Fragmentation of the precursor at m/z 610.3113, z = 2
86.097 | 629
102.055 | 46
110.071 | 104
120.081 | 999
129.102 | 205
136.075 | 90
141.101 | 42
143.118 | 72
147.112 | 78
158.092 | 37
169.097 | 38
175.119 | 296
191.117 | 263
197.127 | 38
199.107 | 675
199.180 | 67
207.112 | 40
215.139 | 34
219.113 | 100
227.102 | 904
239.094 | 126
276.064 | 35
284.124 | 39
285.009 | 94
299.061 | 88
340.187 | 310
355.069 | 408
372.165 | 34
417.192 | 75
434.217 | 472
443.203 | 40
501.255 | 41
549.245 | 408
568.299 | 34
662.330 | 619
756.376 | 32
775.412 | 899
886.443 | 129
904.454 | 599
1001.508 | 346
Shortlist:
1) FAPELIDC(cam)VR (0.99)
Mods: carbamidomethylation on C8
Chemical formula: C54H86N14O16S
Calculated monoisotopic mass: 1218.6067 Da
Share of listed intensity explained: 83%
Bonds covered: 7 of 9
From protein: N-carbamoyl-L-amino-acid hydrolase (SAMN04488557_2305, A0A1I7NIA1)
Measured neutral mass: 1218.608 Da
Stretches of unproven order: F1-A2, C8-V9
Annotated peaks: {"86.097": "imm(L/I)", "102.055": "imm(E)", "120.081": "imm(F)", "141.101": "internal AP-CO", "158.092": "y1-NH3", "169.097": "internal AP", "175.119": "y1", "191.117": "a2", "199.107": "internal PE-CO", "219.113": "b2", "227.102": "internal PE", "276.064": "internal DC(cam)", "340.187": "internal PEL", "417.192": "y3-NH3", "434.217": "y3", "501.255": "y8^2+", "549.245": "y4", "568.299": "internal PELID", "662.330": "y5", "775.412": "y6", "886.443": "y7-H2O", "904.454": "y7", "1001.508": "y8"}

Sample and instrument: Origin (species): Hyphomicrobium sp. MC8b. Sample details: strain: MC8b; material: cells; medium: mineral minimal medium; time: exponential phase; genome: PRJEB40967. enzyme=trypsin. The peptides were measured on Q Exactive HF.